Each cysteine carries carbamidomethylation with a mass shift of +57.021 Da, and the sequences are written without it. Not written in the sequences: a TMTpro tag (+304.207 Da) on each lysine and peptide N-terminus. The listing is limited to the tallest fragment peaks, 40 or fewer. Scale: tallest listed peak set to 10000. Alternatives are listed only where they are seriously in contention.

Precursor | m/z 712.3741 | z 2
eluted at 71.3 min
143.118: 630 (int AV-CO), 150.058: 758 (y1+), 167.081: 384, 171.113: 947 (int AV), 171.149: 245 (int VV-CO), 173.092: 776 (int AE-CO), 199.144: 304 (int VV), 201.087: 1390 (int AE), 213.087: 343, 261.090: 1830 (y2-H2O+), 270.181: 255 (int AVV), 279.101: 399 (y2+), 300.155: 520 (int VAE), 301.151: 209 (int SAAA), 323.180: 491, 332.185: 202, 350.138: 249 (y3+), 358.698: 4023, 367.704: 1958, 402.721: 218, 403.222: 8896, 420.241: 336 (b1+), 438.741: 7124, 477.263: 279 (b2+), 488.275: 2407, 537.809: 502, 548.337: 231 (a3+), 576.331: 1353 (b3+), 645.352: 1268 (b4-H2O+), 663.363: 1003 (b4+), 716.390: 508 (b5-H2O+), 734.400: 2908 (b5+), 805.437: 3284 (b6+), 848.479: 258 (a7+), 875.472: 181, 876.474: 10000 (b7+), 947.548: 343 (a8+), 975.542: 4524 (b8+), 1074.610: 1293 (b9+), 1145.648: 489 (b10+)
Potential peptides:
1) DGVSAAAVVAEM - confident
Precursor mass error: -0.9 ppm; Backbone bonds with an ion: 11 of 11; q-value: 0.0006; Protein: Glucose 1,6-bisphosphate synthase (Pgm2l1, Q8CAA7); Position in protein: 448-459; Organism: Mus musculus; Termini: one end was not made by the enzyme; Residues whose order the peaks leave open: none

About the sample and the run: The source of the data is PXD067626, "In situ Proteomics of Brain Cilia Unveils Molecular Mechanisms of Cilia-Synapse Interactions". The specimen is from Mus musculus. Sample conditions: extract: streptavidin-enriched biotinylated proteins; fraction: fraction 3. The protease used was trypsin. Fragmentation used: HCD.